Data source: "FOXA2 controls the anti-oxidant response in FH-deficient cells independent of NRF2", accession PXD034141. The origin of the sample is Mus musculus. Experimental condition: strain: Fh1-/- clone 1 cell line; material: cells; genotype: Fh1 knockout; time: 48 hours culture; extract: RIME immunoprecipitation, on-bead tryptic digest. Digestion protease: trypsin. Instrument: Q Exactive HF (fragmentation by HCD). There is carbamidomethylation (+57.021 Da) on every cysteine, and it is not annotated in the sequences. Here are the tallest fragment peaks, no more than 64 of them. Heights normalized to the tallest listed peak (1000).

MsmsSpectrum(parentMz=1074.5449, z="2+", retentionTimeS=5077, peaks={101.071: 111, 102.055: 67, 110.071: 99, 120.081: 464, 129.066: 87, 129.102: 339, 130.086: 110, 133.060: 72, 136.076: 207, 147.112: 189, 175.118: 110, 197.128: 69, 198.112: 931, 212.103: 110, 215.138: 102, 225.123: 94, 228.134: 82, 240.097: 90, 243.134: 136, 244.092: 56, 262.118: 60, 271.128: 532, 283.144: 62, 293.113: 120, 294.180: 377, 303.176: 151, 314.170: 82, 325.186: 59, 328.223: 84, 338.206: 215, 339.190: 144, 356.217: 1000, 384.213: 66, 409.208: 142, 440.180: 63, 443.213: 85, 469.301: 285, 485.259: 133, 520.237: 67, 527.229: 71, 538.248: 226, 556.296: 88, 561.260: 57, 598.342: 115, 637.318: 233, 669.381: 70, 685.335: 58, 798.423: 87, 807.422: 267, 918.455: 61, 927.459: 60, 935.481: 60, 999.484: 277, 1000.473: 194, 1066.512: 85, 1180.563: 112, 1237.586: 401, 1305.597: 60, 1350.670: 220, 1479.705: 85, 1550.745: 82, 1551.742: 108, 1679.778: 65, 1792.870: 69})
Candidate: LK[+114.0317]LEAELGNMQGLVEDFK
Chance of being right: 0.90
Modified residues: glutarylation on K2 | Formula: C95H154N22O32S | Cleavages seen: 15 of 17 | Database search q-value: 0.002 | Source protein: Keratin, type II cytoskeletal 8 (Krt8, P11679) | Location: 165-182 | Protein's organism: Mus musculus | Observed mass: 2147.075 Da | Residues the ladder does not order: L1-K2, G12-L13
Matched peaks: y1 = 147.112; y2 = 294.180; y3 = 409.208; y4 = 538.248; y5 = 637.318; y7 = 807.422; y8 = 935.481; y9 = 1066.512; y10 = 1180.563; y11 = 1237.586; y12 = 1350.670; y13 = 1479.705; y14 = 1550.745; y15 = 1679.778; y16 = 1792.870; b2 = 356.217; b3 = 469.301; b4 = 598.342; b5 = 669.381; b6 = 798.423; y1-H2O = 129.102; y1-NH3 = 130.086; y4-H2O = 520.237; y8-NH3 = 918.455; b2-H2O = 338.206; b2-NH3 = 339.190; a2 = 328.223; internal LE-CO = 215.138; internal LE-H2O = 225.123; internal LE = 243.134; internal LEA = 314.170; internal LEAE = 443.213; internal K[+114.0317]LE = 485.259; internal K[+114.0317]LEA = 556.296; immonium Q = 101.071; immonium E = 102.055; immonium F = 120.081; y14+i = 1551.742